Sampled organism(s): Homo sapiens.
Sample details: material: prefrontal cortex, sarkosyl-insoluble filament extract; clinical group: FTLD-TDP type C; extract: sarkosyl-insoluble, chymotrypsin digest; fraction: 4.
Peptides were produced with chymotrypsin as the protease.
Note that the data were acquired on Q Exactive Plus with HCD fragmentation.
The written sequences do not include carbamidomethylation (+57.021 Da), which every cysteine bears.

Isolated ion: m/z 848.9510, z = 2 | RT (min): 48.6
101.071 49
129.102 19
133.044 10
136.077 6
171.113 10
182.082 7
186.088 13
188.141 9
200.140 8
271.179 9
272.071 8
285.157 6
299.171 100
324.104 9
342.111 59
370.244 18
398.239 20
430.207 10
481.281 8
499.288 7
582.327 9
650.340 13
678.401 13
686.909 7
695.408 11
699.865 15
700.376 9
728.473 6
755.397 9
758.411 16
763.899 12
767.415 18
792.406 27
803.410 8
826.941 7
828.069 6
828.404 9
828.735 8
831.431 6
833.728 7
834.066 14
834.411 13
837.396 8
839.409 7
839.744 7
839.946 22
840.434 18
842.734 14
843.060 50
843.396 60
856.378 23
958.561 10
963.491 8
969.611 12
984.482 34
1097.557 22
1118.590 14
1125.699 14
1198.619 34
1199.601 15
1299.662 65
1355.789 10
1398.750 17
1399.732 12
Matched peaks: Q immonium at 101.071 | C(cam) immonium at 133.044 | Y immonium at 136.077 | b2 at 171.113 | y1 at 182.082 | internal-GQ at 186.088 | a3 at 271.179 | internal-GQV at 285.157 | b3 at 299.171 | y2 at 342.111 | a4 at 370.244 | b4 at 398.239 | b5-H2O at 481.281 | b5 at 499.288 | b6-H2O at 582.327 | y11^2+ at 650.340 | b13^2+ at 678.401 | b7-H2O at 695.408 | y12^2+ at 699.865 | y13-NH3^2+ at 755.397 | b14^2+ at 758.411 | y13^2+ at 763.899 | y14^2+ at 792.406 | prec-H2O^2+ at 839.946 | prec-NH3^2+ at 840.434 | y7 at 856.378 | b9 at 969.611 | y8 at 984.482 | y9 at 1097.557 | b11 at 1125.699 | y10 at 1198.619 | y11 at 1299.662 | b13 at 1355.789 | y12 at 1398.750
Best candidate: LGQVTTIKKGVTECY, confident, 99%
PTMs: only the fixed ones | Chemical formula: C74H125N19O24S | Theoretical neutral mass: 1695.8866 Da | Error: +0.5 ppm | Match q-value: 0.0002 | Source protein: SUMO-activating enzyme subunit 2 (UBA2, Q9UBT2) | Residues: 145-159 | Species: Homo sapiens | Neutral mass: 1695.887 Da | Order taken from the database: G10-V11, T12-E13